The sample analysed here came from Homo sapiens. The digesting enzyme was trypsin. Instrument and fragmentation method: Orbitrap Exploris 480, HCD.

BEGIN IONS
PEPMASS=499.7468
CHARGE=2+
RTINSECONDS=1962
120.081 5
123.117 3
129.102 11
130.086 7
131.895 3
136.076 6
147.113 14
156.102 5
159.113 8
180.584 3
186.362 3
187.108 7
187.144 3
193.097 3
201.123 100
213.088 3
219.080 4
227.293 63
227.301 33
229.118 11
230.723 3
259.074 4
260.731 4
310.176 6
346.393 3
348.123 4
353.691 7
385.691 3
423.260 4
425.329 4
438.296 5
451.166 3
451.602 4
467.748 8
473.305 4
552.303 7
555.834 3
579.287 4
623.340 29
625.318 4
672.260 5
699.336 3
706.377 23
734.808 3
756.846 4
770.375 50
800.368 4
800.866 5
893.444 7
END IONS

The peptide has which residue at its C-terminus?
It is lysine (K).

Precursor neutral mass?
(m/z − 1.00728) × 2 = 997.479 Da.

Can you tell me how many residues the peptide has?
Number of residues: 8.

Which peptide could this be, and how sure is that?
1) DIM[+15.9949]AEIYK [confident, 99%]

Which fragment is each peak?
y_1-H2O = 129.102, y_1-NH3 = 130.086, imm Y = 136.076, y_1 = 147.113, a_2 = 201.123, internal M[+15.9949]A = 219.080, b_2 = 229.118, y_2 = 310.176, internal M[+15.9949]AE = 348.123, y_6-CH4SO 2+ = 353.691, y_6 2+ = 385.691, y_3 = 423.260, precursor-CH4SO 2+ = 467.748, y_4 = 552.303, y_5 = 623.340, b_6-CH4SO = 625.318, y_6-CH4SO = 706.377, y_6 = 770.375

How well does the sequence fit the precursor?
The calculated m/z comes out at 499.7468, for an error of 0.0 ppm.

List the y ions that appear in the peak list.
y1, y2, y3, y4, y5 and y6.